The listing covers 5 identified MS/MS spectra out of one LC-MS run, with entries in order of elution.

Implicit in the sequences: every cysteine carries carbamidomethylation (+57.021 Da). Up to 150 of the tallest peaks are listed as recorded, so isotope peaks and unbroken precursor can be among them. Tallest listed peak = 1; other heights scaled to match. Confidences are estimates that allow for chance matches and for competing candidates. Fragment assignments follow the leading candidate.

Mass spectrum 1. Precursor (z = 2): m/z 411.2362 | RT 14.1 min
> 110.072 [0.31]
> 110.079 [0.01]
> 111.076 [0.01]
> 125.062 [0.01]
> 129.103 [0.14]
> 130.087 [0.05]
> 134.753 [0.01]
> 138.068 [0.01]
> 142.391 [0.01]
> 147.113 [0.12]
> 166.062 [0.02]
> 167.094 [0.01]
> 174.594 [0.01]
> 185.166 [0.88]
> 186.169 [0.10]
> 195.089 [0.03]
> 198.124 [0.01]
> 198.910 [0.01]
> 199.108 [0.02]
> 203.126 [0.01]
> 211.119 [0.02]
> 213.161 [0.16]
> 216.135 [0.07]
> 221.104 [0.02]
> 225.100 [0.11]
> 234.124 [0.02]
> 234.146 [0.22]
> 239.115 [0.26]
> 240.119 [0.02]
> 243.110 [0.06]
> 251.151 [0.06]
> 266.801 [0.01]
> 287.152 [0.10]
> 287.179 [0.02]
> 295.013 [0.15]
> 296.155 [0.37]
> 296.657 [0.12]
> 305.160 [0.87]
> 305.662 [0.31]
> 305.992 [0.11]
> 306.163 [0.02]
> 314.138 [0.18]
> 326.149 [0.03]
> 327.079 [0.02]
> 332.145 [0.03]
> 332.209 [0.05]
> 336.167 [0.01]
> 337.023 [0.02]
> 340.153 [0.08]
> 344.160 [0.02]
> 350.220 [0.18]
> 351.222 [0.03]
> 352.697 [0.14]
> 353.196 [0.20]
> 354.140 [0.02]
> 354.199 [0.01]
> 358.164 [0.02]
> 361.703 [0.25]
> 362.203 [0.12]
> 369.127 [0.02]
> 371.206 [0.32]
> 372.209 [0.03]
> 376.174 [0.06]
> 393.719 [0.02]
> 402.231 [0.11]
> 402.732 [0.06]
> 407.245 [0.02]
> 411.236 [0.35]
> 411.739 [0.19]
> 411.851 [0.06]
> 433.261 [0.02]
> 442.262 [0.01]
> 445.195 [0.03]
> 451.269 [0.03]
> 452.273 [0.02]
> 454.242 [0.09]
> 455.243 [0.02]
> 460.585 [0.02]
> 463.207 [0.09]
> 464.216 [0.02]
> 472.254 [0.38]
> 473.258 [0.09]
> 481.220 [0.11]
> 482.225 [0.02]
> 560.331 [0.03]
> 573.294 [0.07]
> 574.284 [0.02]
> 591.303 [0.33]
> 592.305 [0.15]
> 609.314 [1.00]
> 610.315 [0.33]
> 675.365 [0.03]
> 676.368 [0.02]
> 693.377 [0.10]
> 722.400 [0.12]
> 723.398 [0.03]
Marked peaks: imm. H at 110.072; imm. H isotope at 111.076; y1-H2O at 129.103; y1-NH3 at 130.087; y1 at 147.113; a2 at 185.166; a2 isotope at 186.169; int(HT-CO) at 211.119; b2 at 213.161; y2-H2O at 216.135; int(HT-H2O) at 221.104; int(HS) at 225.100; y2 at 234.146; int(HT) at 239.115; int(HT) isotope at 240.119; int(IH) at 251.151; y5-H2O++ at 296.155; y5-H2O++ isotope at 296.657; y5++ at 305.160; y5++ isotope at 305.662; y5++ 2nd isotope at 306.163; int(THS) at 326.149; b3-H2O at 332.209; b3 at 350.220; b3 isotope at 351.222; y6-H2O++ at 352.697; y3-H2O at 353.196; y3-H2O isotope at 354.199; int(HTH-H2O) at 358.164; y6++ at 361.703; y6++ isotope at 362.203; y3 at 371.206; y3 isotope at 372.209; int(HTH) at 376.174; precursor-H2O++ at 402.231; precursor-H2O++ isotope at 402.732; precursor++ at 411.236; precursor++ isotope at 411.739; b4-H2O at 433.261; b4 at 451.269; b4 isotope at 452.273; y4-H2O at 454.242; y4-H2O isotope at 455.243; int(HTHS) at 463.207; y4 at 472.254; y4 isotope at 473.258; y5-H2O at 591.303; y5-H2O isotope at 592.305; y5 at 609.314; y5 isotope at 610.315; b6 at 675.365; b6 isotope at 676.368; y6 at 722.400; y6 isotope at 723.398
First choice: VIHTHSK
Confidence: confident, 99%
Also possible: none

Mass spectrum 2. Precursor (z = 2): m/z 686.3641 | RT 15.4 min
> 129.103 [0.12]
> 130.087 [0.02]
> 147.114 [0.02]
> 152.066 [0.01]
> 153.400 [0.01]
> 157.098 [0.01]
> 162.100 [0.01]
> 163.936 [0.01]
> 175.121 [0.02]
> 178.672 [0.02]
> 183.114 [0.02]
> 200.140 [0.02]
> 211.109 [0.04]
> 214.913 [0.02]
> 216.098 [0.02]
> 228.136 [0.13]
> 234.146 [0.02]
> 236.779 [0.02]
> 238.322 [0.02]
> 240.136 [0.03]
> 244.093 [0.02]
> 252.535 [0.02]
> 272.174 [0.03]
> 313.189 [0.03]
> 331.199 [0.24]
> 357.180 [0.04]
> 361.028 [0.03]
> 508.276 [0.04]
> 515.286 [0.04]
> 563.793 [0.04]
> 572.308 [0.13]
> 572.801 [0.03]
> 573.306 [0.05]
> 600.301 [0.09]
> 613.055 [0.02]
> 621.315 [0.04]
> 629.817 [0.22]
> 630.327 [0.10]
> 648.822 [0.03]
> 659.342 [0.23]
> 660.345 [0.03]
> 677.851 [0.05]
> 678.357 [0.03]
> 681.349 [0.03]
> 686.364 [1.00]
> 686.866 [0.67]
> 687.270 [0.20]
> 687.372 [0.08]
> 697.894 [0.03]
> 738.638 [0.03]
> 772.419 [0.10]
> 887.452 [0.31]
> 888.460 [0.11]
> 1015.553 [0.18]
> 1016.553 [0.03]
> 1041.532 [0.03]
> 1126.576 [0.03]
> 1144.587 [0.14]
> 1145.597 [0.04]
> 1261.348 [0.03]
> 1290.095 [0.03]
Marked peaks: y1-H2O at 129.103; y1-NH3 at 130.087; y1 at 147.114; a2 at 200.140; b2-NH3 at 211.109; int(NE-CO) at 216.098; b2 at 228.136; y2 at 234.146; int(NE) at 244.093; y3-H2O at 313.189; y3 at 331.199; b3 at 357.180; y10++ at 508.276; y5 at 515.286; y11-H2O++ at 563.793; y6 at 572.308; y11++ at 572.801; y6 isotope at 573.306; b5 at 600.301; y12-NH3++ at 621.315; y12++ at 629.817; y7 at 659.342; y7 isotope at 660.345; precursor-NH3++ at 677.851; precursor-NH3++ isotope at 678.357; precursor++ at 686.364; precursor++ isotope at 686.866; precursor++ 2nd isotope at 687.372; y8 at 772.419; y9 at 887.452; y9 isotope at 888.460; y10 at 1015.553; y10 isotope at 1016.553; b10 at 1041.532; y11-H2O at 1126.576; y11 at 1144.587; y11 isotope at 1145.597
First choice: INEKDISGPSPSK
Confidence: confident, 99%
Also possible: none

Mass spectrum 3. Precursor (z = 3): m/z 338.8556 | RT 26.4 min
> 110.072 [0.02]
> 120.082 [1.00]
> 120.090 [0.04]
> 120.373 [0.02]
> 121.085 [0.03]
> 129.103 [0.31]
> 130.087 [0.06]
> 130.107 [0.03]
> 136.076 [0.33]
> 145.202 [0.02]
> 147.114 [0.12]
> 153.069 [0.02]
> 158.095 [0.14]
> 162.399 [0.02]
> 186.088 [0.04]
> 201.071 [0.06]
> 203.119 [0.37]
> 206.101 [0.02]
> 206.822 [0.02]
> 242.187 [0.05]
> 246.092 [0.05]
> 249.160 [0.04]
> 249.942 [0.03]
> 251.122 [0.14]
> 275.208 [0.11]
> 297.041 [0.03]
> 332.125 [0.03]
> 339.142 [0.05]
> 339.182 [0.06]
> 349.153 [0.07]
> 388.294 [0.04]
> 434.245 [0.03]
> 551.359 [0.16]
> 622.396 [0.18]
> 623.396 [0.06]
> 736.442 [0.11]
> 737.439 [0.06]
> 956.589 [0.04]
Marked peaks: imm. F at 120.082; imm. F isotope at 121.085; y1-H2O at 129.103; y1-NH3 at 130.087; y1-H2O isotope at 130.107; imm. Y at 136.076; y1 at 147.114; int(NA-CO) at 158.095; int(NA) at 186.088; int(LK) at 242.187; int(MN) at 246.092; a2 at 251.122; y2 at 275.208; int(NAY) at 349.153; y3 at 388.294; y7++ at 434.245; y4 at 551.359; y5 at 622.396; y5 isotope at 623.396; y6 at 736.442; y6 isotope at 737.439
First choice: FMNAYLKK
Confidence: confident, 99%
Also possible: none

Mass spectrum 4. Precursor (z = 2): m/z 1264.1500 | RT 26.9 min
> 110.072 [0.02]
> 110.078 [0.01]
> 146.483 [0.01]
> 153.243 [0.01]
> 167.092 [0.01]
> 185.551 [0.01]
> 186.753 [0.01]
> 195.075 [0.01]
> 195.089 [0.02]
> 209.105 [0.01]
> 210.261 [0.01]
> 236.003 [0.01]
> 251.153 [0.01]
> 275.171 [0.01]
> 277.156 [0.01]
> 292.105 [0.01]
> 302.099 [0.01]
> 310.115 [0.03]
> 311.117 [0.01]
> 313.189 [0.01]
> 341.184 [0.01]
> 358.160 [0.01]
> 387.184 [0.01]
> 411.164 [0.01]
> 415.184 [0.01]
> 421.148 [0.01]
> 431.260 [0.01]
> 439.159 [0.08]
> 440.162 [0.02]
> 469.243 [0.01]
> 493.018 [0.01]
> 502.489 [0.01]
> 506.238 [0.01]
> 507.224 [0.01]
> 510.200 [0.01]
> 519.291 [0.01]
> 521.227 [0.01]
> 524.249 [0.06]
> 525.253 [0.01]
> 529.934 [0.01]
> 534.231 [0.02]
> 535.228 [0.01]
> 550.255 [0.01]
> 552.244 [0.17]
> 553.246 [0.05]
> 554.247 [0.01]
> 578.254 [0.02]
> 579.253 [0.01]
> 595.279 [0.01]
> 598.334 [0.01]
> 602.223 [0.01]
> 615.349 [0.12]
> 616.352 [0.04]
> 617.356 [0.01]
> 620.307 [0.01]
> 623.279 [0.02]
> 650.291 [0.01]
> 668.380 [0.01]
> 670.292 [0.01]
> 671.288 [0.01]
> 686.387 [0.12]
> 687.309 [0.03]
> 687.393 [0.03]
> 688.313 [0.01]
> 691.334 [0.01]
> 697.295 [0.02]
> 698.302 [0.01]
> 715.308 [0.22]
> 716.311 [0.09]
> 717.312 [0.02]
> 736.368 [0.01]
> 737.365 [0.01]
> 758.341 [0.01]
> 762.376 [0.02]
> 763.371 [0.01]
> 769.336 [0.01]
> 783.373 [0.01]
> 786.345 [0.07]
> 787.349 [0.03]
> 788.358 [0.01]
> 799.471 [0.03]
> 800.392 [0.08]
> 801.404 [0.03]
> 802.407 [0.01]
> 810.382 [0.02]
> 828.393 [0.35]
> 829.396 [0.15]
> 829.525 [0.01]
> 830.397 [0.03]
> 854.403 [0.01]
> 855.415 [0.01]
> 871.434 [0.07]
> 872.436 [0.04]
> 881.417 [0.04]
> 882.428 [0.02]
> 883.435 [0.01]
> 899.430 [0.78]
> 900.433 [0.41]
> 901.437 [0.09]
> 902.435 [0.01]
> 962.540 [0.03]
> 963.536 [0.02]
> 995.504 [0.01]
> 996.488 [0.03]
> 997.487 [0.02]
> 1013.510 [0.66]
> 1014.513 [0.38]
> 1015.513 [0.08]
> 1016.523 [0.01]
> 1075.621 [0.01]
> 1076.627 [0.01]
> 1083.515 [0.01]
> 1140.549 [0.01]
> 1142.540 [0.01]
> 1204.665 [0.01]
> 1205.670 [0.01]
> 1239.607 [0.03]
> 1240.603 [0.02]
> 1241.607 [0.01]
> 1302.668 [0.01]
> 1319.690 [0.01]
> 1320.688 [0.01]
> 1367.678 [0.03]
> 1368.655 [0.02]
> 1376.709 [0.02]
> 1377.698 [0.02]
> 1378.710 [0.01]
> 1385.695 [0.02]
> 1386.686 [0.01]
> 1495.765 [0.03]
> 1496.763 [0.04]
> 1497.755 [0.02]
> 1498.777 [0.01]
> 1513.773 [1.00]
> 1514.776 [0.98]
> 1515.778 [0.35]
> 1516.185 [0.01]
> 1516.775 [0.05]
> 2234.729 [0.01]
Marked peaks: imm. H at 110.072; y2 at 275.171; int(GDE) at 302.099; int(HGD) at 310.115; int(HGD) isotope at 311.117; int(PSGV) at 341.184; int(DEI) at 358.160; int(GDEI) at 415.184; y4 at 431.260; int(HGDE) at 439.159; int(HGDE) isotope at 440.162; int(PSGVQ) at 469.243; int(DEIY) at 521.227; y6 at 615.349; y6 isotope at 616.352; y6 2nd isotope at 617.356; y7-H2O at 668.380; y7 at 686.387; y7 isotope at 687.393; y8 at 799.471; y9 at 962.540; y9 isotope at 963.536; y10 at 1075.621; y10 isotope at 1076.627; y11 at 1204.665; y11 isotope at 1205.670; y12-NH3 at 1302.668; y12 at 1319.690; y12 isotope at 1320.688; y13 at 1376.709; y14-H2O at 1495.765; y14-H2O isotope at 1496.763; y14-H2O 2nd isotope at 1497.755; y14 at 1513.773; y14 isotope at 1514.776; y14 2nd isotope at 1515.778; y14 3rd isotope at 1516.775
First choice: [Carbamyl]-VTGTGGGISLKHGDEIYIAPSGVQK
Confidence: fairly confident, 90%
Also possible: none

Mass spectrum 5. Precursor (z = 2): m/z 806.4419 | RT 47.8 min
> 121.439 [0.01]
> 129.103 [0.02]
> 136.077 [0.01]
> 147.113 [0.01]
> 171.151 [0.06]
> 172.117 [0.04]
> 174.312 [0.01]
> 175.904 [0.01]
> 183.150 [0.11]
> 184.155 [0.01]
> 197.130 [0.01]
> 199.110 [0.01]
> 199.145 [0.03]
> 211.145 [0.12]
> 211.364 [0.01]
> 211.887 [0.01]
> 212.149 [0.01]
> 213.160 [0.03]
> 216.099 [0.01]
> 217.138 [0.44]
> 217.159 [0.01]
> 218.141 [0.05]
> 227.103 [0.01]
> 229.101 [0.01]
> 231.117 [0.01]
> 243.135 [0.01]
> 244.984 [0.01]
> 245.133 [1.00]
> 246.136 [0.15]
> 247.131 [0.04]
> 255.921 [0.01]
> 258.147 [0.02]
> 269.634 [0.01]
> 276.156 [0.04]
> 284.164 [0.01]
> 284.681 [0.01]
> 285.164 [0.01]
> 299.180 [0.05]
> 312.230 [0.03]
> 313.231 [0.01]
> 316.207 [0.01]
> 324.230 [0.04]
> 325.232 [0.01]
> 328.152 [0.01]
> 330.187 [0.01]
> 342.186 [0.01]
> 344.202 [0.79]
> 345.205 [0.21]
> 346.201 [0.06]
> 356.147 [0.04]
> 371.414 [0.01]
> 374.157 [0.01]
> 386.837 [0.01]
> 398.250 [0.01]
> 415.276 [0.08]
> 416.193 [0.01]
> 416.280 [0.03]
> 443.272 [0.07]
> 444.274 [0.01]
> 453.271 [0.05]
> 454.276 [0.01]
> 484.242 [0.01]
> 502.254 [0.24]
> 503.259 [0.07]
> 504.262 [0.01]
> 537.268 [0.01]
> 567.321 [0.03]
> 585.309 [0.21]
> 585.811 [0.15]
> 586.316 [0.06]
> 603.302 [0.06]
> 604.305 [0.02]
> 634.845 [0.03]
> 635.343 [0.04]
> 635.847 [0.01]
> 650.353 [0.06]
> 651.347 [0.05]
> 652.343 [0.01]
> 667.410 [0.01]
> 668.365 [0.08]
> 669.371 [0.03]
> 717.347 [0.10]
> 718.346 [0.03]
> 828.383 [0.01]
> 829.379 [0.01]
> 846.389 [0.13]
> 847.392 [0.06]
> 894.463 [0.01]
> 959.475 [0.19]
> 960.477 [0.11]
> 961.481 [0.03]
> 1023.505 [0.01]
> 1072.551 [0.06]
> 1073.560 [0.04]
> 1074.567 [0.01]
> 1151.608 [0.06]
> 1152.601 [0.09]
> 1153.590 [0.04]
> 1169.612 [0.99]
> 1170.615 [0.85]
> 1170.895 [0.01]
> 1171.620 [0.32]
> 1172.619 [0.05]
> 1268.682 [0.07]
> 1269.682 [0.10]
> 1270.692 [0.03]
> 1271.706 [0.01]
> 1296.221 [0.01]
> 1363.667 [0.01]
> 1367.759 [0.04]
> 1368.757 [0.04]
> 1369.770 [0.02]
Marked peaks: y1-H2O at 129.103; y1 at 147.113; int(VV-CO) at 171.151; int(PI-CO) at 183.150; int(PI-CO) isotope at 184.155; int(VP) at 197.130; int(TP) at 199.110; int(VV) at 199.145; int(PI) at 211.145; int(PI) isotope at 212.149; int(LV) at 213.160; int(NT) at 216.099; a2 at 217.138; a2 isotope at 218.141; int(PE) at 227.103; int(IE) at 243.135; b2 at 245.133; b2 isotope at 246.136; y2-H2O at 258.147; y2 at 276.156; int(LVV) at 312.230; int(LVV) isotope at 313.231; a3 at 316.207; int(PII) at 324.230; int(PII) isotope at 325.232; int(TPE) at 328.152; b3 at 344.202; b3 isotope at 345.205; int(PEE) at 356.147; a4 at 415.276; a4 isotope at 416.280; b4 at 443.272; b4 isotope at 444.274; int(PIIE) at 453.271; int(PIIE) isotope at 454.276; y4-H2O at 484.242; y4 at 502.254; y4 isotope at 503.259; y4 2nd isotope at 504.262; int(PIIEN) at 567.321; y10++ at 585.309; y10++ isotope at 585.811; y10++ 2nd isotope at 586.316; y5 at 603.302; y5 isotope at 604.305; y11++ at 634.845; y11++ isotope at 635.343; y11++ 2nd isotope at 635.847; int(PIIENT) at 668.365; int(PIIENT) isotope at 669.371; y6 at 717.347; y6 isotope at 718.346; y7-H2O at 828.383; y7 at 846.389; y7 isotope at 847.392; y8 at 959.475; y8 isotope at 960.477; y8 2nd isotope at 961.481; y9 at 1072.551; y9 isotope at 1073.560; y9 2nd isotope at 1074.567; y10-H2O at 1151.608; y10-H2O isotope at 1152.601; y10 at 1169.612; y10 isotope at 1170.615; y10 2nd isotope at 1171.620; y10 3rd isotope at 1172.619; y11 at 1268.682; y11 isotope at 1269.682; y11 2nd isotope at 1270.692; y12 at 1367.759; y12 isotope at 1368.757; y12 2nd isotope at 1369.770
First choice: MLVVPIIENTPEEK
Confidence: confident, 99%
Also possible: none

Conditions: The sample originates from Homo sapiens. These are HCD spectra.